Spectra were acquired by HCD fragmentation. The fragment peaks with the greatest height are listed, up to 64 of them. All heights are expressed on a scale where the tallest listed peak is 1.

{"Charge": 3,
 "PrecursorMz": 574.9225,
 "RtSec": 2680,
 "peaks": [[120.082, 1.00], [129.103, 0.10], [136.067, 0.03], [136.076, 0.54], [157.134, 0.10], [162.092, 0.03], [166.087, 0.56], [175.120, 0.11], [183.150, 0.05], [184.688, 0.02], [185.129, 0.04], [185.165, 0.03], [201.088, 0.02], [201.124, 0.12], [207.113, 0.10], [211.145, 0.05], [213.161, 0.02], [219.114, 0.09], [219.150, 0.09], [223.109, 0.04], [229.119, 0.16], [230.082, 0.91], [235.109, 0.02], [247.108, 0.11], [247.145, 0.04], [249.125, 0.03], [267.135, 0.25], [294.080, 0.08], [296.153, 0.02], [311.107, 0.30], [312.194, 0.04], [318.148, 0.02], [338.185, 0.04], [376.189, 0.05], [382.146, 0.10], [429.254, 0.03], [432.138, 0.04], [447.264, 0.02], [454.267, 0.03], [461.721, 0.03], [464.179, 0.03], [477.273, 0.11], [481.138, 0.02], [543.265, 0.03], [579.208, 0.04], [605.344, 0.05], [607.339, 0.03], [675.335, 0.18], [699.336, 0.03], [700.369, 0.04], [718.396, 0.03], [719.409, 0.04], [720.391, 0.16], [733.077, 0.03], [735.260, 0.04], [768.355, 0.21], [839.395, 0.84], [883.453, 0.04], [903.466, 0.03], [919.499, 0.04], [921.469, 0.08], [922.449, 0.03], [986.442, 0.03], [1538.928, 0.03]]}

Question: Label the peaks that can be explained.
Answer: 166.087: y1+ +F, 267.135: y2+ +T, 477.273: y4+ +PI, 720.391: y6+ +DK, 883.453: y7+ +Y, 235.109: b2+ +FS, 464.179: b4+ +ND, 579.208: b5+ +D, 249.125: y2-H2O+, 735.260: b7-H2O+, 207.113: a2+, 312.194: internal PIT, 432.138: internal SNDD, 454.267: internal DKPI, 120.082: immonium F, 136.076: immonium Y

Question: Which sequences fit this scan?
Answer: FSNDDSSSYDKPITF, very strong

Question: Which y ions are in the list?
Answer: y1, y2, y4, y6 and y7.

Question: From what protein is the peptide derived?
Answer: Ral GTPase-activating protein subunit beta (RALGAPB, Q86X10), residues 641 to 655.

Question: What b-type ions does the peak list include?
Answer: b2, b4 and b5.

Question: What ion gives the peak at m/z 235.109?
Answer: It is b2+ at m/z 235.109: the first 2 residues (FS), charge 1+.